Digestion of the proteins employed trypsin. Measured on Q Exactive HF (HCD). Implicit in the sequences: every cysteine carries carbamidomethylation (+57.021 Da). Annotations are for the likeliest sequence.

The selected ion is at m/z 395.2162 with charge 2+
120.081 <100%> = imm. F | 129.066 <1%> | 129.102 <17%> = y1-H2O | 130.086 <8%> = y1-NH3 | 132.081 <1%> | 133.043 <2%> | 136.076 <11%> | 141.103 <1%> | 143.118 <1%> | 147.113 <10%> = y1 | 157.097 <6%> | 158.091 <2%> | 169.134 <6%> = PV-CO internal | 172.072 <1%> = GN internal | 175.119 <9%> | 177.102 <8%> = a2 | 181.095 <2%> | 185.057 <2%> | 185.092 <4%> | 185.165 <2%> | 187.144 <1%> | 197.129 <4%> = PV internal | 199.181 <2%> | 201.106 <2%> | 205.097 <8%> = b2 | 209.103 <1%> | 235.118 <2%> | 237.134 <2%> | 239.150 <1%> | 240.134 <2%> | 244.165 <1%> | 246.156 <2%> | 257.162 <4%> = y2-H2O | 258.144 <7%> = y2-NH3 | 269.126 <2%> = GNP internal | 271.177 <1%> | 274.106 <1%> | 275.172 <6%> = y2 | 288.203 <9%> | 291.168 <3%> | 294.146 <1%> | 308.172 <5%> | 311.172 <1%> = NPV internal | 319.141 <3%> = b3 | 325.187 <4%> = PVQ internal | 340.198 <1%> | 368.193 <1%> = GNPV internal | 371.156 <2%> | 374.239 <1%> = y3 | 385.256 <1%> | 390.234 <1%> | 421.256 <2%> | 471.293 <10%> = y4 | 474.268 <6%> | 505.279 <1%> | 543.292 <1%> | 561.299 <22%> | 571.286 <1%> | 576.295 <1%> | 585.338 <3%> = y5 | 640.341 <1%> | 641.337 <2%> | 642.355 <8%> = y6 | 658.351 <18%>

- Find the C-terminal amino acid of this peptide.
  K, lysine.

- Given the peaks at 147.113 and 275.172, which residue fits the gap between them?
  The distance between the peaks is 128.059, which fits the residue mass of glutamine (Q), 128.059.

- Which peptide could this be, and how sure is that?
  FGNPVQK (almost certain, 99%)

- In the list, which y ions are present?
  y1, y2, y3, y4, y5 and y6.